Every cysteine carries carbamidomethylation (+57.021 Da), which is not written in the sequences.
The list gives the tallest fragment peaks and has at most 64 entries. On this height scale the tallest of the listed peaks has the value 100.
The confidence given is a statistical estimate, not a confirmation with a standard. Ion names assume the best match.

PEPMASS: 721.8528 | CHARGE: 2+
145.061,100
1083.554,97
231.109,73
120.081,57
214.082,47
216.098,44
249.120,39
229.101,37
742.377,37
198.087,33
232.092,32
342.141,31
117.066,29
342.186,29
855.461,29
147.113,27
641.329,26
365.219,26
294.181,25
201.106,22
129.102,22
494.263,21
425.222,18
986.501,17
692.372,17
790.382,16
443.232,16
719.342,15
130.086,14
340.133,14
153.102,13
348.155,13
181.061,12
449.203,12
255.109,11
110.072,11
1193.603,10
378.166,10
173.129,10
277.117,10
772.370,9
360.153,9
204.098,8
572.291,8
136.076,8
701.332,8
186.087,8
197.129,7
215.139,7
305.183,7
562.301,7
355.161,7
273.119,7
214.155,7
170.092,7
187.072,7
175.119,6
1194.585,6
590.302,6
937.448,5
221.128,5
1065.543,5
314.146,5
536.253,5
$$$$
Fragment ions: 147.113 = y1, 294.181 = y2, 365.219 = y3, 494.263 = y4, 641.329 = y5, 742.377 = y6, 855.461 = y7, 986.501 = y8, 1083.554 = y9, 145.061 = b2, 232.092 = b3, 360.153 = b4, 701.332 = b7, 129.102 = y1-H2O, 130.086 = y1-NH3, 1065.543 = y9-H2O, 1193.603 = y10-H2O, 1194.585 = y10-NH3, 214.082 = b3-H2O, 342.141 = b4-H2O, 117.066 = a2, 204.098 = a3, 197.129 = int. LT-H2O, 198.087 = int. SQ-H2O, 201.106 = int. PM-CO, 215.139 = int. LT, 216.098 = int. SQ, 229.101 = int. PM, 255.109 = int. GSQ-H2O, 273.119 = int. GSQ, 277.117 = int. FE, 342.186 = int. PML, 348.155 = int. FEA, 378.166 = int. TFE, 443.232 = int. PMLT, 449.203 = int. TFEA, 590.302 = int. PMLTF, 719.342 = int. PMLTFE, 120.081 = F immonium
Suggested sequence: SGSQPMLTFEAFK, 99%
Chemical formula: C65H99N15O20S | Calculated mass: 1441.6912 Da | Error: -0.1 ppm | Bonds covered: 11 of 12 | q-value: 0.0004 | Measured neutral mass: 1441.691 Da | Order not fixed by the main ion series: S1-G2

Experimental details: Species listed for the study: Spodoptera frugiperda and Trichoplusia ni. Proteolysis: trypsin. Processing: isotope clusters collapsed and converted to charge 1; other peaks left as measured.